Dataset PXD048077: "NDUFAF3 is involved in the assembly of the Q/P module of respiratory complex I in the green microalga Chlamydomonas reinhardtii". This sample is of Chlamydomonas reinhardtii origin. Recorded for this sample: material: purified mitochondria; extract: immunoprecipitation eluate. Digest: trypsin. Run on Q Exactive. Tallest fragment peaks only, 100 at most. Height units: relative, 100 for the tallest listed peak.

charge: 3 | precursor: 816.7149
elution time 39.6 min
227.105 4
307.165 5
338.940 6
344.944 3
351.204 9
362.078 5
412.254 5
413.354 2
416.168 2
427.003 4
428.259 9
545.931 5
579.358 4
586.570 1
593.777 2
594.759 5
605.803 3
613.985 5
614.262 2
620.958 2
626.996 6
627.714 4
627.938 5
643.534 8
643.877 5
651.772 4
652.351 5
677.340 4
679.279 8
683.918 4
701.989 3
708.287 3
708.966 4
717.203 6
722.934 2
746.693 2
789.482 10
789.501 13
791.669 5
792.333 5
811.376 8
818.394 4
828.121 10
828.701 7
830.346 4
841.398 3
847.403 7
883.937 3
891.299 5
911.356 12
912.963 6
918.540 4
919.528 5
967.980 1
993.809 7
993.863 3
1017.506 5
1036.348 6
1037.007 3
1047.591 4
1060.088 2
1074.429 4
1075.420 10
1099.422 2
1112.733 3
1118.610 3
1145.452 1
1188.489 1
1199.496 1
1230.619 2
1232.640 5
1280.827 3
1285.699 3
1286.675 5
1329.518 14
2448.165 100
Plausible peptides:
1) ERTMYDDYAANAEEPIIYKR	90%
Modified residues: none; Formula: C107H162N28O36S; Protein match: Mitochondrial NADH:ubiquinone oxidoreductase 16 kDa subunit (CHLRE_08g378050v5, Q6QAY0); Residues: 46-65; Species: Chlamydomonas reinhardtii; Measured neutral mass: 2447.123 Da
Peak identities: 579.36 y4 | 652.35 y11^2+ | 789.50 y6 | 818.39 y14-17^2+ | 830.35 b14^2+ | 911.36 b7 | 918.54 y7 | 1047.59 y8 | 1074.43 b8 | 1118.61 y9 | 1145.45 b9 | 1232.64 y10 | 1285.70 y11-18 | 1286.68 y11-17